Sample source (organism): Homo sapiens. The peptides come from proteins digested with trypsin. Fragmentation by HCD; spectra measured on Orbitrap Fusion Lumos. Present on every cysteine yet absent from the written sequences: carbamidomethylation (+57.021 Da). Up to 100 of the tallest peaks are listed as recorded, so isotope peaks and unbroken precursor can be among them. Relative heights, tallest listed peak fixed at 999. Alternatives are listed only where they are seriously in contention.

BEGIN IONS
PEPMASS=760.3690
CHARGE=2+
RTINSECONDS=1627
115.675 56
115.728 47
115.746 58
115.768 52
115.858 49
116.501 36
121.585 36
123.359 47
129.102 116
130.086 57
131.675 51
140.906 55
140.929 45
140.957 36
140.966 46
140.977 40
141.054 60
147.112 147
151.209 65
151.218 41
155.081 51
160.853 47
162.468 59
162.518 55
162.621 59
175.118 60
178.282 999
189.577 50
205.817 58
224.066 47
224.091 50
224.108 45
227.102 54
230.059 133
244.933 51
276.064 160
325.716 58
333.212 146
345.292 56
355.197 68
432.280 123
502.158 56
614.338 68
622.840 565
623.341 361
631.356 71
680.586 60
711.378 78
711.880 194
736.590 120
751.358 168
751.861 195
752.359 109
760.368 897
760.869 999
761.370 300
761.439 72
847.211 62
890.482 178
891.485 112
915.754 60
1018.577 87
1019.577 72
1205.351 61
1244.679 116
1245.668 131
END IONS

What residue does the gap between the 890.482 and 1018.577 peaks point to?
The difference is 128.095, which corresponds to lysine (K), residue mass 128.095.

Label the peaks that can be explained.
- y1+ +K, 147.112
- y3+ +SV, 333.212
- y4+ +V, 432.280
- y8+, 890.482
- y9+ +K, 1018.577
- y11+ +PE, 1244.679
- y11++, 622.840
- b2+ +CD, 276.064
- b4+ +PE, 502.158
- y1-H2O+, 129.102
- y1-NH3+, 130.086
- p-H2O++, 751.358
- p-NH3++, 751.861
- p++, 760.368
- int. PEK, 355.197
- y11++ 13C, 623.341
- p-NH3++ 13C, 752.359
- p++ 13C, 760.869
- p++ 13C2, 761.370
- y8+ 13C, 891.485
- y9+ 13C, 1019.577

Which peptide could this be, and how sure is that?
CDPEKETVEVSVK (99%)